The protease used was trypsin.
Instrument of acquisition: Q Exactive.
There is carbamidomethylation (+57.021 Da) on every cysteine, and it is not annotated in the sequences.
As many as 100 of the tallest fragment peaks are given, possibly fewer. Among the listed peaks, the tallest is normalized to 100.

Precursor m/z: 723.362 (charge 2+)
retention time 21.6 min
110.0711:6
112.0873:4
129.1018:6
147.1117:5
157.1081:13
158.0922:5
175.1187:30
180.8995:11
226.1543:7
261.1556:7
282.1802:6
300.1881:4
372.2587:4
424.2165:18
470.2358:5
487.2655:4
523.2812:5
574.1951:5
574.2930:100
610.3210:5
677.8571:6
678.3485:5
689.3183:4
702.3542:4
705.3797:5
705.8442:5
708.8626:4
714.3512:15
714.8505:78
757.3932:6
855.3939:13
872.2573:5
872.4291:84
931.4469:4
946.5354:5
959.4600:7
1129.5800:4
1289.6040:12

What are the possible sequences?
RCVVLEDSPSGAR
Confidence: 0.99

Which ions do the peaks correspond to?
574.2930 (y6); 872.4291 (b7); 714.8505 (precursor-NH3++); 175.1187 (y1); 714.3512 (precursor-H2O++); 855.3939 (b7-NH3); 157.1081 (y1-H2O); 1289.6040 (y12); 959.4600 (b8); 757.3932 (b6); 470.2358 (y5-NH3); 158.0922 (y1-NH3); 931.4469 (y9); 112.0873 (imm R-NH3); 487.2655 (y5); 1129.5800 (y11); 689.3183 (y7)

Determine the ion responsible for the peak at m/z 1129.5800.
m/z 1129.5800 is assigned as y11, that is, the last 11 residues (VVLEDSPSGAR), charge 1+.

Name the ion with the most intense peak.
m/z 574.2930 = y6; the last 6 residues (SPSGAR), charge 1+.